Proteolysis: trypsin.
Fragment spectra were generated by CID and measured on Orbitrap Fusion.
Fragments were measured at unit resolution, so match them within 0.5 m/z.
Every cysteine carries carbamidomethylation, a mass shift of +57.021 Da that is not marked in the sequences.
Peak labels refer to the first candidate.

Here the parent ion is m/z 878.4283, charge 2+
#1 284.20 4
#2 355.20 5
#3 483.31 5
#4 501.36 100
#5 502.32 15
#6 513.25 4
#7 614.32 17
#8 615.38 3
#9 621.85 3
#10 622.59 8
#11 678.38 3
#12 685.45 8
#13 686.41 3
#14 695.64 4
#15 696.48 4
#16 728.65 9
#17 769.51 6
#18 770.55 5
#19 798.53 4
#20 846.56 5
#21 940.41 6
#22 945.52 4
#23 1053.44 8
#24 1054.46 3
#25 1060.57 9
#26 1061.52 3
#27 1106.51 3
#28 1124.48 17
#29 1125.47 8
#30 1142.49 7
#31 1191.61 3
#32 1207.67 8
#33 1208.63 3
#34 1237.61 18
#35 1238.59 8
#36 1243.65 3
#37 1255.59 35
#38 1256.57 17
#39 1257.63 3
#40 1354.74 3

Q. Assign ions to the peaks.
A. 501.36 -> y5+, 614.32 -> y6+, 685.45 -> y7+, 798.53 -> y8+, 945.52 -> y9+, 1060.57 -> y10+, 1207.67 -> y11+, 1354.74 -> y12+, 1142.49 -> b11+, 1255.59 -> b12+, 483.31 -> y5-H2O+, 678.38 -> b7-H2O+, 940.41 -> b9-H2O+, 1053.44 -> b10-H2O+, 1124.48 -> b11-H2O+, 1237.61 -> b12-H2O+, 502.32 -> y5+ 13C, 615.38 -> y6+ 13C, 686.41 -> y7+ 13C, 1061.52 -> y10+ 13C, 1125.47 -> b11-H2O+ 13C, 1208.63 -> y11+ 13C, 1238.59 -> b12-H2O+ 13C, 1256.57 -> b12+ 13C

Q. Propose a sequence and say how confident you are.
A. EGAGSFFDM[Oxidation]LAIPADAK
Assignment confidence: 0.99

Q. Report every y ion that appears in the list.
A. y5, y6, y7, y8, y9, y10, y11 and y12.